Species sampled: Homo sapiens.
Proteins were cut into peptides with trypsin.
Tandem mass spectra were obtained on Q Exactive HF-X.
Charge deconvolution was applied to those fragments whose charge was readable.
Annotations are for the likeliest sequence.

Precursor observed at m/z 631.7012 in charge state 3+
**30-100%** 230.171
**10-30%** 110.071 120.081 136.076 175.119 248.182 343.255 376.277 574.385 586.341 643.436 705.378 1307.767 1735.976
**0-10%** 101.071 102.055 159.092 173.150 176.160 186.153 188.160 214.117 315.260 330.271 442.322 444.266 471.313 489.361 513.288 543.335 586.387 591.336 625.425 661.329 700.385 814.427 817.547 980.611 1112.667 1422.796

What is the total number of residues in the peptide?
It has 12 residues.

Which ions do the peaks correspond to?
imm(Q) 101.07, imm(Y) 136.08, y1 175.12, tag ion 230.17, a1 315.26, b1 343.26, b2 471.31, b3 586.34, y3-NH3 586.39, int(TIAK(tmt)) 643.44, b4 700.39, b5 814.43, y5 817.55, y6 980.61, y9 1307.77, y10 1422.80

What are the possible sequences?
1) (tmt)-LQN(deam)NNVYTIAK(tmt)R (confidence 99%)